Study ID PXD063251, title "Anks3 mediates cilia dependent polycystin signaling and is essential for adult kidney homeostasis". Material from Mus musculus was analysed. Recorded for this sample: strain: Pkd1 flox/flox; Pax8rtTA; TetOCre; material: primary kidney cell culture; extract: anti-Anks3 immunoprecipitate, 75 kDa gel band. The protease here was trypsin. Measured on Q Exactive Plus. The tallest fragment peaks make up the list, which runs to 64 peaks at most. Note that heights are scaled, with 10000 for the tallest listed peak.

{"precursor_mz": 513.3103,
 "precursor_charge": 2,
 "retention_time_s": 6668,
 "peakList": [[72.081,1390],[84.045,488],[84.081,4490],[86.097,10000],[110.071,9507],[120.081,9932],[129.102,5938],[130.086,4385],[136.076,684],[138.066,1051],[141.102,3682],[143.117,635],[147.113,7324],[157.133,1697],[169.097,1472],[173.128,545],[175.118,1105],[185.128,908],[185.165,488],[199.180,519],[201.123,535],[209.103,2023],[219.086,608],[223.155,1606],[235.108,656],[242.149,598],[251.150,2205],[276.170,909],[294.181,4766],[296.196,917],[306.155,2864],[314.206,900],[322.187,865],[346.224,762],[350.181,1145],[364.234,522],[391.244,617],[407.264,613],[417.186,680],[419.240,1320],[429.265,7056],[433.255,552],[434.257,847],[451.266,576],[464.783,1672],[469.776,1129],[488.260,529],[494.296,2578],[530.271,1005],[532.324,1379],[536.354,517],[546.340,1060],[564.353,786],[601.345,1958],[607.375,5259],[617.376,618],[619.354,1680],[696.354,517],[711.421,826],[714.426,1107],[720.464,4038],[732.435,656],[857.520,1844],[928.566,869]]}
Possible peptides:
1. PAHLLSLFK [0.99]
Modified residues: none | Molecular formula: C50H80N12O11 | Error: -0.9 ppm | Bond coverage: 8 of 8 | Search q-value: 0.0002 | Organism: Mus musculus | Measured neutral mass: 1024.606 Da | Specificity: one end was not made by the enzyme
Labelled peaks:
- 147.113: y1 +K
- 294.181: y2 +F
- 407.264: y3 +L
- 494.296: y4 +S
- 607.375: y5 +L
- 720.464: y6 +L
- 857.520: y7 +H
- 429.265: y7^2+
- 928.566: y8 +A
- 464.783: y8^2+
- 169.097: b2 +PA
- 306.155: b3 +H
- 419.240: b4 +L
- 532.324: b5 +L
- 619.354: b6 +S
- 732.435: b7 +L
- 129.102: y1-H2O
- 130.086: y1-NH3
- 276.170: y2-H2O
- 601.345: b6-H2O
- 714.426: b7-H2O
- 141.102: a2
- 391.244: a4
- 173.128: int(LS-CO)
- 201.123: int(LS)
- 209.103: int(AH)
- 223.155: int(HL-CO)
- 251.150: int(HL)
- 296.196: int(LLS-H2O)
- 314.206: int(LLS)
- 322.187: int(AHL)
- 364.234: int(HLL)
- 451.266: int(HLLS)
- 84.081: imm. K-NH3
- 86.097: imm. L/I
- 110.071: imm. H
- 120.081: imm. F